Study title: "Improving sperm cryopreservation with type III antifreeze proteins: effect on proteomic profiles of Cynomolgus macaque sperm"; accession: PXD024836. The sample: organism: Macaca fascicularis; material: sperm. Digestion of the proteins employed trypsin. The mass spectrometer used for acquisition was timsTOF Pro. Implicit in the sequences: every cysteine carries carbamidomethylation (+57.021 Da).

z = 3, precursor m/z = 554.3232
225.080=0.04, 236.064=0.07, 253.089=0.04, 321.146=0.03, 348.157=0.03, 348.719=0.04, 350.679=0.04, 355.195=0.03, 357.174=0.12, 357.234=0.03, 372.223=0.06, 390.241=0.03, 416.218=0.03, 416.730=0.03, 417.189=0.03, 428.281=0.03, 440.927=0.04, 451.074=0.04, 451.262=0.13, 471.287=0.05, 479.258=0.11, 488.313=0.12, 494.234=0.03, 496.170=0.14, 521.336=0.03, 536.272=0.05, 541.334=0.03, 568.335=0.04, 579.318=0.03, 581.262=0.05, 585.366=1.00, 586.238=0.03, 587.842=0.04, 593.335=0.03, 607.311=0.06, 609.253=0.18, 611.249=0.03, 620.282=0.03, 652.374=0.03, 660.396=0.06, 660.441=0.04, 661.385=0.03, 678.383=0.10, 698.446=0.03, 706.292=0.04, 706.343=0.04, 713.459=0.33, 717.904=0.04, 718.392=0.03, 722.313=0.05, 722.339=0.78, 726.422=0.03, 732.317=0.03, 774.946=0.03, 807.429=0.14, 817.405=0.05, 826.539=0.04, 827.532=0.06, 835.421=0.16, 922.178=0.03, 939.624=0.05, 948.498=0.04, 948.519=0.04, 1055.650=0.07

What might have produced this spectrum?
{"LIDHGADILKPVTLR": "secure"}

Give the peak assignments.
253.089	int DH
348.719	y6-NH3 2+
357.174	int GADI
357.234	y6 2+
372.223	y3-NH3
451.262	a4
471.287	y4-NH3
479.258	b4
488.313	y4
536.272	b5
568.335	y5-NH3
579.318	a6
585.366	y5
607.311	b6
660.396	y12 2+
678.383	b13-H2O 2+
713.459	y6
717.904	y13 2+
722.339	b7
807.429	a8
817.405	b8-H2O
826.539	y7
835.421	b8
939.624	y8
948.519	b9

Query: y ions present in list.
y4, y5, y6, y7, y8, y12 and y13.

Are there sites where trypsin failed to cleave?
None present.